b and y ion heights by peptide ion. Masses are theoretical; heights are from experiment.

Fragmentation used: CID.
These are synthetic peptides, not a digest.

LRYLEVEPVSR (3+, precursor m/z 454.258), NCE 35
moz: 229.640 y: 1.00 label: y4 2+
moz: 387.729 y: 0.60 label: b6 2+
moz: 903.493 y: 0.34 label: b7
moz: 675.382 y: 0.34 label: b5
moz: 587.315 y: 0.25 label: y5
moz: 262.151 y: 0.24 label: y2
moz: 433.256 y: 0.22 label: b3
moz: 774.451 y: 0.21 label: b6
moz: 338.195 y: 0.14 label: b5 2+
moz: 361.219 y: 0.14 label: y3
moz: 343.695 y: 0.13 label: y6 2+
moz: 175.119 y: 0.11 label: y1
moz: 546.290 y: 0.09 label: y9 2+
moz: 546.340 y: 0.09 label: b4
moz: 458.272 y: 0.08 label: y4
moz: 294.161 y: 0.08 label: y5 2+
moz: 500.777 y: 0.05 label: b8 2+
moz: 686.383 y: 0.05 label: y6
moz: 270.192 y: 0.04 label: b2
moz: 408.217 y: 0.02 label: y7 2+
moz: 550.311 y: 0.02 label: b9 2+
moz: 593.827 y: 0.01 label: b10 2+
moz: 273.674 y: 0.01 label: b4 2+
moz: 624.341 y: 0.01 label: y10 2+
moz: 815.426 y: 0.01 label: y7
moz: 181.113 y: 0.01 label: y3 2+
moz: 464.759 y: 0.01 label: y8 2+
moz: 452.250 y: 0.01 label: b7 2+
moz: 217.132 y: 0.01 label: b3 2+

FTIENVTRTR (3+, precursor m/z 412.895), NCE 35
moz: 494.780 y: 1.00 label: y8 2+
moz: 545.304 y: 0.18 label: y9 2+
moz: 249.123 y: 0.10 label: b2
moz: 438.238 y: 0.10 label: y7 2+
moz: 373.717 y: 0.03 label: y6 2+
moz: 267.161 y: 0.01 label: y4 2+
moz: 316.696 y: 0.01 label: y5 2+
moz: 491.250 y: 0.01 label: b4
moz: 175.119 y: 0.01 label: y1
moz: 216.638 y: 0.01 label: y3 2+
moz: 481.259 y: 0.01 label: b8 2+
moz: 362.207 y: 0.01 label: b3
moz: 276.167 y: 0.01 label: y2
moz: 704.361 y: 0.01 label: b6
moz: 533.315 y: 0.01 label: y4
moz: 605.293 y: 0.01 label: b5
moz: 746.427 y: 0.01 label: y6
moz: 432.268 y: 0.01 label: y3
moz: 632.384 y: 0.01 label: y5

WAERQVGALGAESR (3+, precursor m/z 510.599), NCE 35
moz: 519.252 y: 1.00 label: y5
moz: 671.326 y: 0.35 label: b5
moz: 449.730 y: 0.24 label: b8 2+
moz: 462.231 y: 0.20 label: y4
moz: 632.336 y: 0.17 label: y6
moz: 534.783 y: 0.15 label: b10 2+
moz: 672.355 y: 0.14 label: y13 2+
moz: 898.453 y: 0.14 label: b8
moz: 391.194 y: 0.13 label: y3
moz: 636.836 y: 0.13 label: y12 2+
moz: 760.395 y: 0.11 label: y8
moz: 316.672 y: 0.11 label: y6 2+
moz: 262.151 y: 0.10 label: y2
moz: 385.701 y: 0.09 label: b6 2+
moz: 634.823 y: 0.08 label: b12 2+
moz: 414.212 y: 0.07 label: b7 2+
moz: 570.301 y: 0.06 label: b11 2+
moz: 703.373 y: 0.05 label: y7
moz: 572.315 y: 0.05 label: y11 2+
moz: 380.701 y: 0.04 label: y8 2+
moz: 258.124 y: 0.04 label: b2
moz: 494.265 y: 0.03 label: y10 2+
moz: 678.339 y: 0.03 label: b13 2+
moz: 827.416 y: 0.03 label: b7
moz: 260.130 y: 0.03 label: y5 2+
moz: 543.267 y: 0.03 label: b4
moz: 387.166 y: 0.03 label: b3
moz: 770.394 y: 0.02 label: b6
moz: 430.235 y: 0.02 label: y9 2+
moz: 352.190 y: 0.02 label: y7 2+
moz: 336.167 y: 0.02 label: b5 2+
moz: 175.119 y: 0.01 label: y1
moz: 1011.537 y: 0.01 label: b9
moz: 272.137 y: 0.01 label: b4 2+
moz: 506.272 y: 0.01 label: b9 2+
moz: 1068.558 y: 0.01 label: b10
moz: 859.463 y: 0.01 label: y9
moz: 196.100 y: 0.01 label: y3 2+
moz: 1139.596 y: 0.01 label: b11

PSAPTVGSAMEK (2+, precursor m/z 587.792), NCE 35
moz: 919.455 y: 1.00 label: y9
moz: 622.286 y: 0.26 label: y6
moz: 990.492 y: 0.25 label: y10
moz: 495.750 y: 0.23 label: y10 2+
moz: 460.231 y: 0.17 label: y9 2+
moz: 256.129 y: 0.13 label: b3
moz: 1077.525 y: 0.12 label: y11
moz: 553.298 y: 0.08 label: b6
moz: 822.403 y: 0.07 label: y8
moz: 721.355 y: 0.06 label: y7
moz: 565.265 y: 0.04 label: y5
moz: 1028.472 y: 0.04 label: b11
moz: 185.092 y: 0.03 label: b2
moz: 478.233 y: 0.02 label: y4
moz: 407.196 y: 0.02 label: y3
moz: 899.429 y: 0.02 label: b10
moz: 454.230 y: 0.02 label: b5
moz: 768.389 y: 0.01 label: b9
moz: 276.155 y: 0.01 label: y2
moz: 353.182 y: 0.01 label: b4
moz: 610.320 y: 0.01 label: b7
moz: 697.352 y: 0.01 label: b8
moz: 411.705 y: 0.01 label: y8 2+
moz: 539.266 y: 0.01 label: y11 2+
moz: 361.181 y: 0.01 label: y7 2+

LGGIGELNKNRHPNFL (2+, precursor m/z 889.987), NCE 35
moz: 1289.707 y: 1.00 label: b12
moz: 824.439 y: 0.95 label: b15 2+
moz: 750.905 y: 0.56 label: b14 2+
moz: 833.445 y: 0.45 label: y15 2+
moz: 490.266 y: 0.37 label: y4
moz: 1152.648 y: 0.27 label: b11
moz: 1139.607 y: 0.24 label: y9
moz: 783.426 y: 0.23 label: y6
moz: 882.504 y: 0.21 label: b9
moz: 897.469 y: 0.20 label: y7
moz: 1252.691 y: 0.17 label: y10
moz: 627.325 y: 0.17 label: y5
moz: 719.881 y: 0.16 label: y12 2+
moz: 804.934 y: 0.15 label: y14 2+
moz: 1025.564 y: 0.15 label: y8
moz: 645.357 y: 0.11 label: b12 2+
moz: 693.884 y: 0.08 label: b13 2+
moz: 776.423 y: 0.07 label: y13 2+
moz: 691.370 y: 0.06 label: y11 2+
moz: 1438.755 y: 0.06 label: y12
moz: 527.282 y: 0.05 label: b6
moz: 996.547 y: 0.05 label: b10
moz: 754.409 y: 0.05 label: b8
moz: 640.366 y: 0.04 label: b7
moz: 341.218 y: 0.02 label: b4
moz: 1381.734 y: 0.02 label: y11
moz: 279.170 y: 0.01 label: y2
moz: 393.213 y: 0.01 label: y3
moz: 513.286 y: 0.01 label: y8 2+
moz: 570.307 y: 0.01 label: y9 2+
moz: 398.240 y: 0.01 label: b5
moz: 1386.760 y: 0.01 label: b13
moz: 498.777 y: 0.01 label: b10 2+
moz: 1500.803 y: 0.01 label: b14
moz: 1608.860 y: 0.01 label: y14
moz: 1551.839 y: 0.01 label: y13

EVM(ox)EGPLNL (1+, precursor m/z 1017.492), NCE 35
moz: 886.398 y: 1.00 label: b8
moz: 772.355 y: 0.99 label: b7
moz: 789.381 y: 0.74 label: y7
moz: 456.282 y: 0.49 label: y4
moz: 642.346 y: 0.47 label: y6
moz: 513.303 y: 0.42 label: y5
moz: 562.218 y: 0.13 label: b5
moz: 659.271 y: 0.10 label: b6
moz: 505.196 y: 0.04 label: b4
moz: 376.154 y: 0.03 label: b3
moz: 359.229 y: 0.01 label: y3
moz: 888.450 y: 0.01 label: y8

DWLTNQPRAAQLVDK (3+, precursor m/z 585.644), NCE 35
moz: 727.410 y: 1.00 label: y13 2+
moz: 670.868 y: 0.28 label: y12 2+
moz: 302.114 y: 0.15 label: b2
moz: 499.293 y: 0.11 label: y9 2+
moz: 620.344 y: 0.10 label: y11 2+
moz: 577.291 y: 0.05 label: b10 2+
moz: 415.198 y: 0.04 label: b3
moz: 541.773 y: 0.04 label: b9 2+
moz: 563.322 y: 0.04 label: y10 2+
moz: 516.245 y: 0.03 label: b4
moz: 758.347 y: 0.02 label: b6
moz: 630.288 y: 0.02 label: b5
moz: 804.910 y: 0.01 label: b14 2+
moz: 673.388 y: 0.01 label: y6
moz: 747.397 y: 0.01 label: b13 2+
moz: 474.292 y: 0.01 label: y4
moz: 744.425 y: 0.01 label: y7
moz: 506.254 y: 0.01 label: b8 2+
moz: 450.767 y: 0.01 label: y8 2+
moz: 372.716 y: 0.01 label: y7 2+
moz: 641.320 y: 0.01 label: b11 2+
moz: 602.351 y: 0.01 label: y5
moz: 855.400 y: 0.01 label: b7
moz: 820.449 y: 0.01 label: y14 2+
moz: 361.208 y: 0.01 label: y3
moz: 262.140 y: 0.01 label: y2
moz: 181.108 y: 0.01 label: y3 2+
moz: 900.526 y: 0.01 label: y8
moz: 337.198 y: 0.01 label: y6 2+
moz: 997.579 y: 0.01 label: y9
moz: 1011.501 y: 0.01 label: b8
moz: 1340.728 y: 0.01 label: y12
moz: 1082.538 y: 0.01 label: b9

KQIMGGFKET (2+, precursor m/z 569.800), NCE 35
moz: 510.271 y: 1.00 label: b9 2+
moz: 501.285 y: 0.66 label: b4
moz: 890.492 y: 0.42 label: b8
moz: 762.397 y: 0.31 label: b7
moz: 882.439 y: 0.28 label: y8
moz: 769.355 y: 0.26 label: y7
moz: 1010.498 y: 0.24 label: y9
moz: 558.307 y: 0.20 label: b5
moz: 638.314 y: 0.19 label: y6
moz: 370.245 y: 0.13 label: b3
moz: 524.271 y: 0.10 label: y4
moz: 377.203 y: 0.08 label: y3
moz: 445.749 y: 0.07 label: b8 2+
moz: 505.752 y: 0.06 label: y9 2+
moz: 257.161 y: 0.04 label: b2
moz: 249.108 y: 0.04 label: y2
moz: 615.328 y: 0.04 label: b6
moz: 1019.534 y: 0.03 label: b9
moz: 581.293 y: 0.03 label: y5
moz: 385.181 y: 0.02 label: y7 2+
moz: 381.702 y: 0.01 label: b7 2+
moz: 308.168 y: 0.01 label: b6 2+
moz: 291.150 y: 0.01 label: y5 2+

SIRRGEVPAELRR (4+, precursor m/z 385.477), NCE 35
moz: 548.299 y: 1.00 label: b10 2+
moz: 222.656 y: 0.76 label: y3 2+
moz: 371.222 y: 0.13 label: y6 2+
moz: 175.119 y: 0.11 label: y1
moz: 455.597 y: 0.11 label: b12 3+
moz: 350.198 y: 0.09 label: b6 2+
moz: 483.778 y: 0.09 label: b9 2+
moz: 399.733 y: 0.08 label: b7 2+
moz: 484.623 y: 0.05 label: y12 3+
moz: 420.756 y: 0.03 label: y7 2+
moz: 257.166 y: 0.02 label: b4 2+
moz: 513.788 y: 0.02 label: y9 2+
moz: 485.277 y: 0.01 label: y8 2+
moz: 448.259 y: 0.01 label: b8 2+
moz: 394.895 y: 0.01 label: y10 3+
moz: 201.123 y: 0.01 label: b2
moz: 247.817 y: 0.01 label: y6 3+
moz: 444.304 y: 0.01 label: y3
moz: 365.868 y: 0.01 label: b10 3+
moz: 331.220 y: 0.01 label: y2
moz: 604.841 y: 0.01 label: b11 2+
moz: 322.696 y: 0.01 label: y5 2+
moz: 322.854 y: 0.01 label: b9 3+
moz: 357.224 y: 0.01 label: b3
moz: 299.175 y: 0.01 label: b8 3+
moz: 285.677 y: 0.01 label: b5 2+
moz: 342.861 y: 0.01 label: y9 3+
moz: 166.114 y: 0.01 label: y2 2+
moz: 287.177 y: 0.01 label: y4 2+
moz: 323.854 y: 0.01 label: y8 3+
moz: 699.390 y: 0.01 label: b6
moz: 573.347 y: 0.01 label: y4
moz: 798.458 y: 0.01 label: b7
moz: 403.563 y: 0.01 label: b11 3+
moz: 644.384 y: 0.01 label: y5
moz: 570.347 y: 0.01 label: b5
moz: 280.840 y: 0.01 label: y7 3+
moz: 233.801 y: 0.01 label: b6 3+
moz: 215.466 y: 0.01 label: y5 3+
moz: 741.437 y: 0.01 label: y6
moz: 895.511 y: 0.01 label: b8
moz: 148.773 y: 0.01 label: y3 3+
moz: 179.116 y: 0.01 label: b3 2+
moz: 966.548 y: 0.01 label: b9
moz: 111.078 y: 0.01 label: y2 3+
moz: 726.431 y: 0.01 label: y12 2+
moz: 969.548 y: 0.01 label: y8
moz: 840.505 y: 0.01 label: y7

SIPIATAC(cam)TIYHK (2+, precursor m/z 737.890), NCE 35
moz: 637.832 y: 1.00 label: y11 2+
moz: 993.482 y: 0.06 label: y8
moz: 1064.519 y: 0.06 label: y9
moz: 821.397 y: 0.04 label: y6
moz: 1274.656 y: 0.03 label: y11
moz: 892.435 y: 0.03 label: y7
moz: 447.235 y: 0.02 label: y3
moz: 1177.603 y: 0.02 label: y10
moz: 532.763 y: 0.02 label: y9 2+
moz: 1328.667 y: 0.02 label: b12
moz: 661.367 y: 0.01 label: y5
moz: 560.319 y: 0.01 label: y4
moz: 694.374 y: 0.01 label: y12 2+
moz: 482.297 y: 0.01 label: b5
moz: 589.305 y: 0.01 label: y10 2+
moz: 583.345 y: 0.01 label: b6
moz: 411.202 y: 0.01 label: y6 2+
moz: 411.260 y: 0.01 label: b4
moz: 664.837 y: 0.01 label: b12 2+
moz: 915.460 y: 0.01 label: b9
moz: 1028.544 y: 0.01 label: b10
moz: 654.382 y: 0.01 label: b7
moz: 284.172 y: 0.01 label: y2
moz: 298.176 y: 0.01 label: b3
moz: 1191.608 y: 0.01 label: b11
moz: 814.413 y: 0.01 label: b8

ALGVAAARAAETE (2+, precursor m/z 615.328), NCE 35
moz: 852.505 y: 1.00 label: b10
moz: 981.548 y: 0.87 label: b11
moz: 541.801 y: 0.60 label: b12 2+
moz: 889.437 y: 0.59 label: y9
moz: 249.108 y: 0.35 label: y2
moz: 818.400 y: 0.32 label: y8
moz: 747.363 y: 0.25 label: y7
moz: 710.431 y: 0.24 label: b8
moz: 378.151 y: 0.24 label: y3
moz: 781.468 y: 0.19 label: b9
moz: 676.326 y: 0.15 label: y6
moz: 520.225 y: 0.15 label: y5
moz: 341.218 y: 0.14 label: b4
moz: 483.293 y: 0.14 label: b6
moz: 491.277 y: 0.12 label: b11 2+
moz: 412.255 y: 0.11 label: b5
moz: 1045.527 y: 0.10 label: y11
moz: 554.330 y: 0.10 label: b7
moz: 1082.595 y: 0.09 label: b12
moz: 449.188 y: 0.06 label: y4
moz: 523.267 y: 0.06 label: y11 2+
moz: 242.150 y: 0.06 label: b3
moz: 185.128 y: 0.02 label: b2
moz: 988.506 y: 0.02 label: y10
moz: 426.756 y: 0.02 label: b10 2+
moz: 494.757 y: 0.01 label: y10 2+
moz: 579.809 y: 0.01 label: y12 2+
moz: 391.238 y: 0.01 label: b9 2+
moz: 445.222 y: 0.01 label: y9 2+
moz: 374.185 y: 0.01 label: y7 2+
moz: 409.704 y: 0.01 label: y8 2+
moz: 1158.611 y: 0.01 label: y12

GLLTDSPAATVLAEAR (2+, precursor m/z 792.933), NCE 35
moz: 998.563 y: 1.00 label: y10
moz: 1085.595 y: 0.47 label: y11
moz: 707.880 y: 0.32 label: y14 2+
moz: 1200.622 y: 0.27 label: y12
moz: 587.304 y: 0.25 label: b6
moz: 559.320 y: 0.23 label: y5
moz: 759.436 y: 0.23 label: y7
moz: 1301.670 y: 0.21 label: y13
moz: 446.236 y: 0.15 label: y4
moz: 830.473 y: 0.12 label: y8
moz: 658.388 y: 0.11 label: y6
moz: 651.338 y: 0.10 label: y13 2+
moz: 375.199 y: 0.10 label: y3
moz: 1139.631 y: 0.09 label: b12
moz: 500.271 y: 0.09 label: b5
moz: 826.430 y: 0.08 label: b9
moz: 1026.547 y: 0.08 label: b11
moz: 1210.668 y: 0.07 label: b13
moz: 385.245 y: 0.07 label: b4
moz: 1339.710 y: 0.07 label: b14
moz: 927.478 y: 0.06 label: b10
moz: 901.510 y: 0.06 label: y9
moz: 755.393 y: 0.05 label: b8
moz: 246.156 y: 0.05 label: y2
moz: 284.197 y: 0.04 label: b3
moz: 543.301 y: 0.03 label: y11 2+
moz: 1410.747 y: 0.02 label: b15
moz: 684.356 y: 0.02 label: b7
moz: 764.422 y: 0.01 label: y15 2+
moz: 1414.754 y: 0.01 label: y14
moz: 600.815 y: 0.01 label: y12 2+
moz: 451.259 y: 0.01 label: y9 2+

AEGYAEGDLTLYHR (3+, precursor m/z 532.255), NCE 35
moz: 697.839 y: 1.00 label: y12 2+
moz: 587.796 y: 0.19 label: y10 2+
moz: 588.325 y: 0.18 label: y4
moz: 201.087 y: 0.12 label: b2
moz: 552.278 y: 0.06 label: y9 2+
moz: 762.360 y: 0.05 label: y13 2+
moz: 669.328 y: 0.05 label: y11 2+
moz: 487.756 y: 0.04 label: y8 2+
moz: 421.172 y: 0.03 label: b4
moz: 475.241 y: 0.03 label: y3
moz: 258.108 y: 0.03 label: b3
moz: 689.373 y: 0.02 label: y5
moz: 401.732 y: 0.02 label: y6 2+
moz: 492.209 y: 0.01 label: b5
moz: 312.178 y: 0.01 label: y2
moz: 793.300 y: 0.01 label: b8
moz: 802.457 y: 0.01 label: y6
moz: 175.119 y: 0.01 label: y1
moz: 621.251 y: 0.01 label: b6
moz: 459.246 y: 0.01 label: y7 2+
moz: 974.505 y: 0.01 label: y8
moz: 345.190 y: 0.01 label: y5 2+
moz: 710.823 y: 0.01 label: b13 2+
moz: 294.666 y: 0.01 label: y4 2+
moz: 917.484 y: 0.01 label: y7
moz: 1007.432 y: 0.01 label: b10
moz: 906.384 y: 0.01 label: b9
moz: 1103.548 y: 0.01 label: y9
moz: 238.124 y: 0.01 label: y3 2+
moz: 1174.585 y: 0.01 label: y10
moz: 1120.516 y: 0.01 label: b11
moz: 1283.579 y: 0.01 label: b12